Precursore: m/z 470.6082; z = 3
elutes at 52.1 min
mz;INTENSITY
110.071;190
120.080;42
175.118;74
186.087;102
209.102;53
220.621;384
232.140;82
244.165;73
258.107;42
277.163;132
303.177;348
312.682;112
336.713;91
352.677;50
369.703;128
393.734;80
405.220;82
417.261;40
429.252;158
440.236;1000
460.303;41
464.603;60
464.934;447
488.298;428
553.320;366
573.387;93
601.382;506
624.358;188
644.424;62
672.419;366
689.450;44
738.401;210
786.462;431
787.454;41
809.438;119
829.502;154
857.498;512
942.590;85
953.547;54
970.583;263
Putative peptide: RLFAIANALHAGR, probability 0.99
Formula: C63H104N22O15 | Monoisotopic mass: 1408.8052 Da | Backbone bonds with an ion: 10 of 12
Identified fragments: imm(H) 110.071 | imm(F) 120.080 | y1 175.118 | internal AN 186.087 | internal HA 209.102 | y4 2+ 220.621 | y2 232.140 | y5 2+ 277.163 | y3 303.177 | y6 2+ 312.682 | b6 2+ 336.713 | y7 2+ 369.703 | b7 2+ 393.734 | y8 2+ 405.220 | b3 417.261 | b8 2+ 429.252 | y4 440.236 | a4 460.303 | parent-H2O 3+ 464.603 | parent-NH3 3+ 464.934 | b4 488.298 | y5 553.320 | a5 573.387 | b5 601.382 | y6 624.358 | a6 644.424 | b6 672.419 | y7 738.401 | b7 786.462 | y8 809.438 | a8 829.502 | b8 857.498 | a9 942.590 | b9-NH3 953.547 | b9 970.583

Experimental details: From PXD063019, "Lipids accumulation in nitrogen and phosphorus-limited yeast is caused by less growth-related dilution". The study covers Yarrowia lipolytica and Rhodotorula toruloides. Recorded for this sample: strain: IFO0880; material: cells; method: label-free data-dependent acquisition, Orbitrap Fusion Lumos. Cleaved with trypsin. Tandem mass spectra were obtained by HCD.